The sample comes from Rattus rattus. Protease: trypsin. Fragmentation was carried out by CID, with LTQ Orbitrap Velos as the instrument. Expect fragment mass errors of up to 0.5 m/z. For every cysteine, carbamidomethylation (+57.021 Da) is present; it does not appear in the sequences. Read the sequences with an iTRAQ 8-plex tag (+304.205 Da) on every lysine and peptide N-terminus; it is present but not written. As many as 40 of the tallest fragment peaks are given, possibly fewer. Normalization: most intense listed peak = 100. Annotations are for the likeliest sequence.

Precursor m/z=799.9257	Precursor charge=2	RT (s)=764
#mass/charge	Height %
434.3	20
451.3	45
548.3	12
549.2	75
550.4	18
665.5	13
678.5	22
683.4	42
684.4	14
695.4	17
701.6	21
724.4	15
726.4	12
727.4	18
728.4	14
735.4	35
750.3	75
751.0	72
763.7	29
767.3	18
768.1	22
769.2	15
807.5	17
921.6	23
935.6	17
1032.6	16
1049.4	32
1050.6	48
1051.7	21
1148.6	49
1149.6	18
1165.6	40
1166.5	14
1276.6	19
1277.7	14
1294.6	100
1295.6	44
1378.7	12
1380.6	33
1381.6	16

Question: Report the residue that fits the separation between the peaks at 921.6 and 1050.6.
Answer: The spacing of 129.0 matches glutamate (E), whose residue mass is 129.0.

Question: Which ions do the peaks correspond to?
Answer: 451.3 y1 +K; 550.4 y2 +V; 921.6 y5 +EQN; 1050.6 y6 +E; 1165.6 y7 +D; 434.3 b1 +E; 549.2 b2 +D; 678.5 b3 +E; 807.5 b4 +E; 935.6 b5 +Q; 1049.4 b6 +N; 1148.6 b7 +V; 1032.6 y6-H2O; 1051.7 y6 isotope; 1149.6 b7 isotope; 1166.5 y7 isotope

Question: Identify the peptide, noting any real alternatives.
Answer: EDEEQNVK (confidence 99%)

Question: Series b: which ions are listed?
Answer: b1, b2, b3, b4, b5, b6 and b7.

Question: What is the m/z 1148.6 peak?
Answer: The peak at m/z 1148.6 comes from b7, that is, the first 7 residues (EDEEQNV), charge 1+.